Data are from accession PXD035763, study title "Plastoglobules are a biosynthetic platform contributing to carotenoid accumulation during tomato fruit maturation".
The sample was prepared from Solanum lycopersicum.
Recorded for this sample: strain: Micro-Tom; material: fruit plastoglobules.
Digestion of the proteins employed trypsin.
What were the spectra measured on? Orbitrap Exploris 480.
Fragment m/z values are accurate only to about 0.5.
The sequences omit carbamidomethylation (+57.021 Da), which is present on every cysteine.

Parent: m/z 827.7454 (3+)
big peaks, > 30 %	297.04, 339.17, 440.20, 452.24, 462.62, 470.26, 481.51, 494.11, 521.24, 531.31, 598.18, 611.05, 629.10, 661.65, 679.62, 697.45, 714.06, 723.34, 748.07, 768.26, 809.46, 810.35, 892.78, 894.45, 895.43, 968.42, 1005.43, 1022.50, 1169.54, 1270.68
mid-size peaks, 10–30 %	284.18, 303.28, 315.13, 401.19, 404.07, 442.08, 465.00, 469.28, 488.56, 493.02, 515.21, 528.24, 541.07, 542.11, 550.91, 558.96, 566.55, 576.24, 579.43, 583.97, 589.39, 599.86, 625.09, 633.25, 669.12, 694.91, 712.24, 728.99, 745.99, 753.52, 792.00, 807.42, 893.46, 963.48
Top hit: GLISVINPGCAETFQSQTFQAGR
Estimated probability: 0.90
Mods: only the fixed ones
Theoretical neutral mass: 2480.2118 Da
Backbone bonds with an ion: 9 of 22
From protein: Cupin type-1 domain-containing protein (LOC101252924, A0A3Q7I4W4)
Position in protein: 114-136
Precursor neutral mass: 2480.214 Da
Order not shown by the fragments: G1-I3, S4-V5, I6-N7, P8-E12, Q17-Q20, A21-R23
Fragment ions:
894.45 → y8
1169.54 → y10
470.26 → b5
895.43 → y8 13C
1270.68 → y11
892.78 → y16^2+
1022.50 → y9
697.45 → b7
303.28 → y3
284.18 → b3
807.42 → y7